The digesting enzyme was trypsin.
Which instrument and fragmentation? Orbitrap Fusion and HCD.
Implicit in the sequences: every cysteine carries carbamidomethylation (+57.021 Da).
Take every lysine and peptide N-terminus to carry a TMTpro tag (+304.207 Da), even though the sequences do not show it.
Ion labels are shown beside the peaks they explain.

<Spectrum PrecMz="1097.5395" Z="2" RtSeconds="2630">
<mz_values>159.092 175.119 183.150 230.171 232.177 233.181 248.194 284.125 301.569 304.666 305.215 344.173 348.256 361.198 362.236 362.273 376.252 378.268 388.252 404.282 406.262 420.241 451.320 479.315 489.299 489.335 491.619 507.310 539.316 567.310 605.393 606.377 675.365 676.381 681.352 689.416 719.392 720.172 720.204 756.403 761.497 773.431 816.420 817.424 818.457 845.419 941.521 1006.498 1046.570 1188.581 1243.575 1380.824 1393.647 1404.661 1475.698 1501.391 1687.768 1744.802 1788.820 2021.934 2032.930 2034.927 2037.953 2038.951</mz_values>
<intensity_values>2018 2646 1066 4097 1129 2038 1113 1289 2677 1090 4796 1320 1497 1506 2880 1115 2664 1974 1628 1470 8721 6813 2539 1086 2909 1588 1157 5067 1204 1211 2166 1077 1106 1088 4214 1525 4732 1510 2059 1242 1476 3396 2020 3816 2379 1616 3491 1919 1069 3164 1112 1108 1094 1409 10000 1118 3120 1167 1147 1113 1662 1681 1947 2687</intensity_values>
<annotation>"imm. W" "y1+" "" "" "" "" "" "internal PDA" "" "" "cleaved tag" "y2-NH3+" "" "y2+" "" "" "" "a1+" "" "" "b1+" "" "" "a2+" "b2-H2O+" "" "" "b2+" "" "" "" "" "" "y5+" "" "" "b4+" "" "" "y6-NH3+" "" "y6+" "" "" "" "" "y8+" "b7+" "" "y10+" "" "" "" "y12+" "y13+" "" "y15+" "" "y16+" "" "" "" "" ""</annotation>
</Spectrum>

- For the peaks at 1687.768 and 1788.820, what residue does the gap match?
  Gap: 101.052 | Match: threonine (T) | Residue mass: 101.048

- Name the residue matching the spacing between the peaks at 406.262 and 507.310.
  Observed 101.048, residue mass 101.048, matched to threonine (T).

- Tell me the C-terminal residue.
  R = arginine.

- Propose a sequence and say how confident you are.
  TTPDASESCPAPLTTWR (99%)